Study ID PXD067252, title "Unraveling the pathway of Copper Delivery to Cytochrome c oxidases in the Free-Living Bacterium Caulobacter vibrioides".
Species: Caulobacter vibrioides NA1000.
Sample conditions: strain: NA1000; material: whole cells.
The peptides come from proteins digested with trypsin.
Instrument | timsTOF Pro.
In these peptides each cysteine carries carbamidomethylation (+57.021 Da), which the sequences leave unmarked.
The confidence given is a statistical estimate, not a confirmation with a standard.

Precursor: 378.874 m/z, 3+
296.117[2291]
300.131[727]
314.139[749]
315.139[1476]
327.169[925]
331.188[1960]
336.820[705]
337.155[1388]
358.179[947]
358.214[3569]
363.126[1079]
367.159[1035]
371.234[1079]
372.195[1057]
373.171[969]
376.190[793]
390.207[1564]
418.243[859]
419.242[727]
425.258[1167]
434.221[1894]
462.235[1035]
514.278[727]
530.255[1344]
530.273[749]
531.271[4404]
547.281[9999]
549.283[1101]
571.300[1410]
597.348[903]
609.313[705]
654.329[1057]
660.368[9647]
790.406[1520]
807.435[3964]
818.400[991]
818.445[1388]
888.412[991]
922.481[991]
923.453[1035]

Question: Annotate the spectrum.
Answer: 418.243 (y3 +KDR), 547.281 (y4 +E), 660.368 (y5 +I), 807.435 (y6 +F), 922.481 (y7 +D), 530.255 (y4-NH3), 790.406 (y6-NH3), 373.171 (int(EKD)), 376.190 (int(LDF))

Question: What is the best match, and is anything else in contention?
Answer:
1. VLDFIEKDR	very likely, 90%

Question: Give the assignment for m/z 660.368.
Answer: For m/z 660.368, the assignment is y5: the last 5 residues (IEKDR), charge 1+.

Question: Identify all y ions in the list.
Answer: y3, y4, y5, y6 and y7.

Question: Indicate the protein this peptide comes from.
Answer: 3-methylmercaptopropionyl-CoA ligase (CCNA_01017, A0A0H3C6Y6), residues 252 to 260.